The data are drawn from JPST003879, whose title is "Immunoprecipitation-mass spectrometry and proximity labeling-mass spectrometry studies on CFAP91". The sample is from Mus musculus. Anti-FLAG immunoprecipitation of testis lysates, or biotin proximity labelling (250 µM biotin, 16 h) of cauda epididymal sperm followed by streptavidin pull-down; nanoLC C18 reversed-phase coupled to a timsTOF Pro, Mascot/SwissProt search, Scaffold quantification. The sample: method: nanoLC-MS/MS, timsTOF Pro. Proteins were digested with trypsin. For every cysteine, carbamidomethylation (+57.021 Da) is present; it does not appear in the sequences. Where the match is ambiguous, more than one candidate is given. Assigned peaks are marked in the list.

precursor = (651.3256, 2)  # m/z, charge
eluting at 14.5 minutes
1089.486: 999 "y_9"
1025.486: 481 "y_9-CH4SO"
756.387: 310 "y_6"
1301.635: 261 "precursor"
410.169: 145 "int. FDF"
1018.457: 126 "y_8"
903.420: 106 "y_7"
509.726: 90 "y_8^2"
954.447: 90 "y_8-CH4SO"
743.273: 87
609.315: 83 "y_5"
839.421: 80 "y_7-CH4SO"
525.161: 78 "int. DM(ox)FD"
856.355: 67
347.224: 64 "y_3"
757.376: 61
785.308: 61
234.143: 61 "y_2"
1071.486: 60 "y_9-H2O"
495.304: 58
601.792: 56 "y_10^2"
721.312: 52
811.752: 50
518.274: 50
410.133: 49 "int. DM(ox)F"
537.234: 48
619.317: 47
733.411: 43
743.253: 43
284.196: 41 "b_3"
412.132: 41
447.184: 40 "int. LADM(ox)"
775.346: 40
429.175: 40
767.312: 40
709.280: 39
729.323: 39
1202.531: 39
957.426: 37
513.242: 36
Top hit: VLADM(ox)FDFLSK (99%)
Formula: C60H92N12O18S | Theoretical neutral mass: 1300.6373 Da | Share of listed intensity explained: 76% | Cleavages seen: 8 of 10 | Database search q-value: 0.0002 | Protein match: Cilia- and flagella-associated protein 91 (Cfap91, Q8BRC6) | Residues: 574-584 | Organism: Mus musculus